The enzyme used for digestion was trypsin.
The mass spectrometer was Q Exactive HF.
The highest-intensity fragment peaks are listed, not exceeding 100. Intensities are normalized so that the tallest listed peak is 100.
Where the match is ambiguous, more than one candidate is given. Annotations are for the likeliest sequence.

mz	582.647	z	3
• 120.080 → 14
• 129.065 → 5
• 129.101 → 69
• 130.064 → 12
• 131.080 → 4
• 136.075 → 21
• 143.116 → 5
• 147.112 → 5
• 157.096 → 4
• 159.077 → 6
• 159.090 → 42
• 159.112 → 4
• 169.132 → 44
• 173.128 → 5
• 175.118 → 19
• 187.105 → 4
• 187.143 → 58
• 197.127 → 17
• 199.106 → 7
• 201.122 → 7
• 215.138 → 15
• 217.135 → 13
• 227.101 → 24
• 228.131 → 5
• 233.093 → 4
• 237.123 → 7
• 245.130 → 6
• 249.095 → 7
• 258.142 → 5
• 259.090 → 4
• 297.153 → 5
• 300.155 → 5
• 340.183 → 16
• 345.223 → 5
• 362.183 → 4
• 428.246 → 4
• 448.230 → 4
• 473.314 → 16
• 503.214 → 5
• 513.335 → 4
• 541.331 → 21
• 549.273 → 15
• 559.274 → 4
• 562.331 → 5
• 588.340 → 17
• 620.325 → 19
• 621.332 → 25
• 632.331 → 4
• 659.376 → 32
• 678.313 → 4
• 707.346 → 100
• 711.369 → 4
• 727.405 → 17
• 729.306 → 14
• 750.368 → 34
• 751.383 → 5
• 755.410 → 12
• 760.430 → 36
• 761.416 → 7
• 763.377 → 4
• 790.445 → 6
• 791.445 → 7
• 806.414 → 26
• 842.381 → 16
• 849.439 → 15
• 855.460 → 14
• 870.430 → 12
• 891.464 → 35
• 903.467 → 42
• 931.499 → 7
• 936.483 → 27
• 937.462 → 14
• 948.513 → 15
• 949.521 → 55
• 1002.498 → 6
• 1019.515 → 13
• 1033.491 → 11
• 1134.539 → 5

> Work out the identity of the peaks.
* 147.112 = y1
* 473.314 = y4
* 588.340 = y5
* 659.376 = y6
* 760.430 = y7
* 891.464 = y8
* 1019.515 = y9
* 428.246 = b4
* 541.331 = b5
* 727.405 = b6
* 855.460 = b7
* 129.101 = y1-H2O
* 1002.498 = y9-NH3
* 513.335 = a5
* 300.155 = IAD internal
* 159.090 = immonium W

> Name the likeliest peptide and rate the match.
KIADIWQMTADAVRK
How sure: 0.90

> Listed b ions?
b4, b5, b6 and b7.

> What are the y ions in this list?
y1, y4, y5, y6, y7, y8 and y9.